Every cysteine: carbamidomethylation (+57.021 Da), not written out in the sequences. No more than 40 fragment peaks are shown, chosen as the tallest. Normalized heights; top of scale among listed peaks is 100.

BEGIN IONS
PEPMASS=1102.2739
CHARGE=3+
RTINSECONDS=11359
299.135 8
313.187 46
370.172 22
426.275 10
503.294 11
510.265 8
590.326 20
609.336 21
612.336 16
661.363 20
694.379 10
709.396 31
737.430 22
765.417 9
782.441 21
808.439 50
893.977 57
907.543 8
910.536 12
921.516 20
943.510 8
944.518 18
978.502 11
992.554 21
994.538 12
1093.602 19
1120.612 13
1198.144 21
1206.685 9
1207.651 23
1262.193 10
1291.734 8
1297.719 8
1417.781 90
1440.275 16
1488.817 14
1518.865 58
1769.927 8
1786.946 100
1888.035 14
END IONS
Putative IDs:
1. VNVIGEVAKPGVQQVPSNAPLSQAIFASGGITR, 99%
Formula: C146H242N42O45 | Precursor mass error: +1.8 ppm | Share of listed intensity explained: 91%
Fragment assignments: 503.294 (y5); 590.326 (y6); 661.363 (y7); 808.439 (y8); 921.516 (y9); 992.554 (y10); 1120.612 (y11); 1207.651 (y12); 1417.781 (y14); 709.396 (y14^2+); 1488.817 (y15); 1786.946 (y18); 893.977 (y18^2+); 943.510 (y19^2+); 1198.144 (y24^2+); 1262.193 (y25^2+); 1297.719 (y26^2+); 1440.275 (y29^2+); 313.187 (b3); 426.275 (b4); 612.336 (b6); 782.441 (b8); 910.536 (b9); 1291.734 (b13); 1518.865 (b15); 1888.035 (b19); 944.518 (b19^2+); 1769.927 (y18-17); 694.379 (b7-17); 765.417 (b8-17); 299.135 (int. PSN); 370.172 (int. PSNA); 510.265 (int. PGVQQ); 609.336 (int. PGVQQV)

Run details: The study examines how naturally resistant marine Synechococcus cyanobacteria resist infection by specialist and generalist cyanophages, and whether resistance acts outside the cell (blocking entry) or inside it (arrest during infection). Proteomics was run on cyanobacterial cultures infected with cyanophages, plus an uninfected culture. Sample details: organism: Synechococcus; treatment: cyanophage infection. Protein cleavage by trypsin. Spectra were acquired by HCD fragmentation; the instrument was Q Exactive.